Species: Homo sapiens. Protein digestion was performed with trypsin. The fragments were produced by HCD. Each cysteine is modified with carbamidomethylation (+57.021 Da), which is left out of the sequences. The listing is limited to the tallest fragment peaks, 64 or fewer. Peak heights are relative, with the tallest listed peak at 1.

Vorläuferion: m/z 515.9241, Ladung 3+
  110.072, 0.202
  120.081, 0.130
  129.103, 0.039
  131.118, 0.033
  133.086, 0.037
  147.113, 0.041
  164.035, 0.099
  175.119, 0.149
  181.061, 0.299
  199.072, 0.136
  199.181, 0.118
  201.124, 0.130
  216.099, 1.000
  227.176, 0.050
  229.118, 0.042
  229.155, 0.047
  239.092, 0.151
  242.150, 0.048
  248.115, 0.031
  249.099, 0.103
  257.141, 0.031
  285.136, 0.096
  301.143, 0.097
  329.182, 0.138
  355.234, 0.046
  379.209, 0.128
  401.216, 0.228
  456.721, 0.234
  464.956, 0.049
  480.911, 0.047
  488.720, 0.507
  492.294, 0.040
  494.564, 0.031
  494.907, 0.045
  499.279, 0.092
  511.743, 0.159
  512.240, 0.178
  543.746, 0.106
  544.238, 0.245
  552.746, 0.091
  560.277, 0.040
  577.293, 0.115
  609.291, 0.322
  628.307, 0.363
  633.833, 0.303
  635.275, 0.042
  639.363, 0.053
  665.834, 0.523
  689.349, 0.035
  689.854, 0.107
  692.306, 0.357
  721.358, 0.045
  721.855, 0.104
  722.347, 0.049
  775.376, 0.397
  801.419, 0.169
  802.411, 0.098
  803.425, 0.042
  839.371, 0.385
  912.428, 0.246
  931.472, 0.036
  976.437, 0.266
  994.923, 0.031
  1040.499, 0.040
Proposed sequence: SQILQHFGSM[Oxidation]PER [99%]
PTMs: oxidation on M10 | Formula: C66H104N20O21S | Monoisotopic mass: 1544.7406 Da | Mass error: +6.4 ppm | Matched intensity: 70% | Source protein: LON peptidase N-terminal domain and RING finger protein 1 (LONRF1, Q17RB8) | Protein's organism: Homo sapiens | Precursor neutral mass: 1544.750 Da | Residues whose order the peaks leave open: S1-Q2, G8-M10, P11-E12
Peaks accounted for:
m/z 110.072: imm. H
m/z 120.081: imm. F
m/z 175.119: y1
m/z 199.072: b2-NH3
m/z 199.181: int. IL-CO
m/z 216.099: b2
m/z 227.176: int. IL
m/z 242.150: int. QI
m/z 257.141: int. HF-CO
m/z 285.136: int. HF
m/z 329.182: b3
m/z 355.234: int. QIL
m/z 379.209: int. LQH
m/z 401.216: y3
m/z 456.721: y8-CH4SO²⁺
m/z 488.720: y8²⁺
m/z 492.294: int. ILQH
m/z 543.746: y9-H2O²⁺
m/z 544.238: y9-NH3²⁺
m/z 552.746: y9²⁺
m/z 577.293: y10-CH4SO²⁺
m/z 609.291: y10²⁺
m/z 628.307: y6-CH4SO
m/z 633.833: y11-CH4SO²⁺
m/z 665.834: y11²⁺
m/z 692.306: y6
m/z 775.376: y7-CH4SO
m/z 839.371: y7
m/z 976.437: y8
m/z 1040.499: y9-CH4SO